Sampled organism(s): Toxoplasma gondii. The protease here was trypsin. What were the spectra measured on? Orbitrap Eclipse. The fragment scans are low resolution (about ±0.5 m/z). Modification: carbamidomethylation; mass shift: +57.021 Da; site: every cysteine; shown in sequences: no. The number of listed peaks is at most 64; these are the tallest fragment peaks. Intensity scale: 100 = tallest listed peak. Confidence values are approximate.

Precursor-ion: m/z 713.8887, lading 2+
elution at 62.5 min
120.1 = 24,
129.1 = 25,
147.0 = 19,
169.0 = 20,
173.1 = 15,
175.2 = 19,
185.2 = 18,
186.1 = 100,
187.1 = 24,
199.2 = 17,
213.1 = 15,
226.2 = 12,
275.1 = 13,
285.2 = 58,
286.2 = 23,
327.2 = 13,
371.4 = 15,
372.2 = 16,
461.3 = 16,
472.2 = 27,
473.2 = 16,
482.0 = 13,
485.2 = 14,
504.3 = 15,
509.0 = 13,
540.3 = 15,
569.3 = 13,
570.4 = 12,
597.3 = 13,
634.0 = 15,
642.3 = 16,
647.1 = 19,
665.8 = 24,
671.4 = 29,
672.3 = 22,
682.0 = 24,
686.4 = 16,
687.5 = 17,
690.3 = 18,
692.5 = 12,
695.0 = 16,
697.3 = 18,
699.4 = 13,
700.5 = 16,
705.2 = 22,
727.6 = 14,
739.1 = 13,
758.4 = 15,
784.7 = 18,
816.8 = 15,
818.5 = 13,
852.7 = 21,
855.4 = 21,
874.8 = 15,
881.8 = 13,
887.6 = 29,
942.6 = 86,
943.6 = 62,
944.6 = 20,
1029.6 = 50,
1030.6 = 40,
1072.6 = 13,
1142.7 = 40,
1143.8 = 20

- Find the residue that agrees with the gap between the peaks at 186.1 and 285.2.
  The gap equals 99.1 and corresponds to valine (V), which has a residue mass of 99.1.

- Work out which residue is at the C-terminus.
  Residue: lysine (K).

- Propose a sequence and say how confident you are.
  ANVLSPSSPLWQK (near certain, 99%)

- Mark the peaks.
  129.1 y1-H2O
186.1 b2
275.1 y2
285.2 b3
461.3 y3
485.2 b5
671.4 y5
705.2 p-H2O(2+)
758.4 y6
942.6 y8
943.6 y8 13C
1029.6 y9
1030.6 y9 13C
1142.7 y10
1143.8 y10 13C

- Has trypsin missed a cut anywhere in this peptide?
  No.

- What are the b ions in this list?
  b2, b3 and b5.